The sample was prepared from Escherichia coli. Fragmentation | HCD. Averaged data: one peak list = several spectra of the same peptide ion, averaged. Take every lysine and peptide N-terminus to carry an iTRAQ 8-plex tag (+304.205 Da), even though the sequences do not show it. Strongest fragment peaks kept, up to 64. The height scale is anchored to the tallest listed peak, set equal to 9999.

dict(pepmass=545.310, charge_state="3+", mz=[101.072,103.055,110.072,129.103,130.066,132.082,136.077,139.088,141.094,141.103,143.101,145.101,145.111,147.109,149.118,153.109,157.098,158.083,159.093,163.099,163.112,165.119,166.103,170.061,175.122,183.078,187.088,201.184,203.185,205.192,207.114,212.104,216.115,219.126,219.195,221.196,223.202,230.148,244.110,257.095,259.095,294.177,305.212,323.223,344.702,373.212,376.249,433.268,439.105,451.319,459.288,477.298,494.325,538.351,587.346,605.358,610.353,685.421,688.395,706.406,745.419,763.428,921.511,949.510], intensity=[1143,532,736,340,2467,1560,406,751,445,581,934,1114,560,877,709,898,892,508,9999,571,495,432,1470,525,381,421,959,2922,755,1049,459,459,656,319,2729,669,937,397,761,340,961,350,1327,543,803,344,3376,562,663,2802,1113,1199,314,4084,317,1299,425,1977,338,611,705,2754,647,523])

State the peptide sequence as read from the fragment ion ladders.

The precursor m/z of 545.310 at charge 3+ translates to a neutral mass of 1632.908 Da.

y ladder, read from the C-terminal end, beginning with water plus a proton (19.018):
y1 451.319: +432.301 = K(+304.21)
y2 538.351: +87.032 = S
y3 685.421: +147.070 = F
Gap from the last y ion to MH+: 948.49 = an unassigned stretch

Beginning at a proton (1.007), read the b ions from the N-terminus:
b1 376.249: +375.242 = A with the terminal +304.21
b2 477.298: +101.049 = T
b3 605.358: +128.060 = Q
b4 706.406: +101.048 = T
b5 763.428: +57.022 = G
b6 949.510: +186.082 = W
MH+ - H2O - last b ion: 666.39 = an unassigned stretch

The match is the peptide ATQTGWFSK. Its calculated mass is 1632.909 Da.

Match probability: 0.99
Ion assignments:
- immonium W, 159.093
- y2, 538.351
- b1, 376.249
- y1, 451.319
- b5, 763.428
- y3, 685.421
- tag ion, 305.212
- b3, 605.358
- b2, 477.298
- immonium Q, 101.072
- b2-18, 459.288
- GW internal, 244.110
- b5-18, 745.419
- GW-28 internal, 216.115
- a6, 921.511
- b4, 706.406
- b6, 949.510
- b4-18, 688.395
- b3-18, 587.346